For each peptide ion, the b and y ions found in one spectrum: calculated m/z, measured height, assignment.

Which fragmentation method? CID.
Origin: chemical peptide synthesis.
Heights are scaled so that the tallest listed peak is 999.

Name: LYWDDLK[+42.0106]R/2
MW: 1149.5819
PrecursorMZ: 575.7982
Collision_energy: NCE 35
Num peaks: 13
175.1190 20 y1+
277.1547 200 b2+
345.2245 50 y2+
437.7245 210 y6++
458.3085 80 y3+
463.2340 70 b3+
519.2562 80 y7++
688.3624 250 y5+
693.2878 30 b5+
806.3719 20 b6+
874.4418 999 y6+
976.4775 50 b7+
1037.5051 20 y7+

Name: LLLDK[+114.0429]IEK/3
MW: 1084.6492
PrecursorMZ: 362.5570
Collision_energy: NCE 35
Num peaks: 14
147.1128 30 y1+
227.1754 220 b2+
276.1554 40 y2+
316.1923 50 y4++
340.2595 20 b3+
349.2158 20 b5++
373.7058 50 y5++
389.2395 30 y3+
430.2478 999 y6++
455.2864 20 b4+
470.2791 10 b7++
486.7899 300 y7++
631.3774 20 y4+
746.4043 20 y5+

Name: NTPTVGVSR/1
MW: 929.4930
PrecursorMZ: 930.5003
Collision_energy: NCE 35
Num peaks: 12
313.1506 20 b3+
361.2194 90 y3+
414.1983 40 b4+
418.2408 180 y4+
513.2667 50 b5+
517.3093 320 y5+
570.2882 60 b6+
618.3569 60 y6+
669.3566 160 b7+
715.4097 999 y7+
756.3887 90 b8+
816.4574 350 y8+

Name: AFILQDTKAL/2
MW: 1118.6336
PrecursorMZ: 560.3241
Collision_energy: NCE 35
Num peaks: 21
203.1390 230 y2+
219.1128 180 b2+
331.2340 90 y3+
332.1969 330 b3+
338.1872 20 y6++
394.7292 70 y7++
432.2816 120 y4+
445.2809 230 b4+
451.2713 210 y8++
459.2582 350 b8++
494.7767 999 b9++
524.8055 40 y9++
547.3086 230 y5+
573.3395 140 b5+
675.3672 450 y6+
688.3665 120 b6+
788.4512 490 y7+
789.4141 420 b7+
901.5353 230 y8+
917.5091 829 b8+
988.5462 799 b9+

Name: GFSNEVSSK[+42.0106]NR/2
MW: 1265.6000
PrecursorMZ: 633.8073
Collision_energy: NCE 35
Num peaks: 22
205.0972 40 b2+
289.1619 450 y2+
292.1292 60 b3+
317.1694 20 y5++
366.7036 20 y6++
406.1721 60 b4+
431.2249 30 y7++
459.2674 509 y3+
488.2463 130 y8++
489.7300 20 b9++
531.7623 729 y9++
535.2147 380 b5+
546.2994 749 y4+
605.2966 80 y10++
721.3151 170 b7+
732.3999 999 y6+
808.3472 90 b8+
861.4424 230 y7+
975.4854 140 y8+
978.4527 280 b9+
1062.5175 100 y9+
1092.4956 80 b10+

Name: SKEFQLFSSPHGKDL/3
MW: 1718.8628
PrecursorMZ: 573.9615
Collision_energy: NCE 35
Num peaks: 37
173.0921 18 b3++
216.1343 54 b2+
216.6263 54 y4++
246.6263 36 b4++
247.1288 73 y2+
285.1557 145 y5++
310.6556 36 b5++
333.6821 182 y6++
345.1768 91 b3+
367.1976 54 b6++
375.2238 54 y3+
377.1981 73 y7++
420.7141 145 y8++
432.2453 254 y4+
440.7318 54 b7++
484.2478 145 b8++
492.2453 272 b4+
494.2484 490 y9++
527.7639 36 b9++
550.7904 218 y10++
620.3038 254 b5+
644.8196 200 b11++
666.3569 418 y6+
673.3304 236 b12++
688.3539 309 y12++
733.3879 563 b6+
737.3779 327 b13++
752.8752 254 y13++
753.3890 436 y7+
794.8914 999 b14++
816.9227 18 y14++
840.4210 472 y8+
880.4564 127 b7+
967.4883 73 b8+
987.4894 218 y9+
1054.5204 73 b9+
1100.5735 36 y10+

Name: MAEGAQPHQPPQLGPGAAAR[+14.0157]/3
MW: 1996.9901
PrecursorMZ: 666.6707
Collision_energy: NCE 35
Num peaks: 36
203.0849 20 b2+
278.6637 60 y6++
307.1745 20 y7++
331.2088 20 y3+
332.1275 50 b3+
363.7165 20 y8++
389.1489 20 b4+
402.2459 20 y4+
459.2674 50 y5+
460.1860 70 b5+
475.7111 10 b9++
476.2722 40 y10++
524.7985 450 y11++
556.3202 410 y6+
588.2446 250 b6+
588.8278 60 y12++
613.3416 320 y7+
636.7932 170 b12++
657.3573 80 y13++
685.2974 30 b7+
693.3351 260 b13++
705.8837 999 y14++
721.8459 340 b14++
726.4257 120 y8+
770.3723 190 b15++
798.8830 20 b16++
805.4315 100 y16++
822.3563 30 b8+
834.4016 400 b17++
898.4636 410 y18++
933.9821 140 y19++
950.4149 150 b9+
951.5370 80 y10+
1048.5898 60 y11+
1272.5790 10 b12+
1442.6846 20 b14+

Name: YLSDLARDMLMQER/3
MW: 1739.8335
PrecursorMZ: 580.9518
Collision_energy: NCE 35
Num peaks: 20
277.1547 80 b2+
282.1339 20 y4++
304.1616 10 y2+
364.1867 10 b3+
432.2201 30 y3+
467.7351 10 b8++
533.2553 40 b9++
539.7603 30 y8++
563.2606 120 y4+
575.2788 190 y9++
589.7974 30 b10++
631.8209 30 y10++
655.3176 20 b11++
676.3447 40 y5+
689.3343 50 y11++
719.3469 20 b12++
732.8503 999 y12++
789.3923 50 y13++
807.3851 10 y6+
1065.5034 20 b9+

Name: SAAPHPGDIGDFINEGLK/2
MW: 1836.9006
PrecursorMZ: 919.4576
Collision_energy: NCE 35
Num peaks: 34
317.2183 50 y3+
446.2609 60 y4+
464.2252 180 b5+
560.3038 60 y5+
561.2780 30 b6+
610.8115 10 y11++
618.2994 20 b7+
673.3879 40 y6+
687.8486 150 y13++
733.3264 200 b8+
756.3781 130 y14++
761.3521 20 b15++
789.8628 40 b16++
804.9045 579 y15++
820.4564 280 y7+
840.4230 180 y16++
846.4105 130 b9+
875.9416 20 y17++
903.4319 20 b10+
935.4833 40 y8+
992.5048 170 y9+
1018.4589 210 b11+
1105.5887 260 y10+
1165.5272 30 b12+
1220.6157 50 y11+
1277.6372 70 y12+
1278.6113 140 b13+
1374.6899 999 y13+
1392.6543 40 b14+
1511.7489 30 y14+
1521.6969 80 b15+
1578.7183 20 b16+
1608.8016 20 y15+
1691.8024 30 b17+

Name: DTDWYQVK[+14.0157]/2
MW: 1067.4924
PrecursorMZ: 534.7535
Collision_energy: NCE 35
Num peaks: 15
161.1284 70 y1+
217.0819 240 b2+
260.1969 180 y2+
332.1089 150 b3+
369.2027 50 y5++
388.2554 270 y3+
426.7162 110 y6++
477.2400 90 y7++
518.1882 400 b4+
551.3188 829 y4+
681.2515 140 b5+
737.3981 470 y5+
809.3101 140 b6+
852.4250 999 y6+
908.3785 210 b7+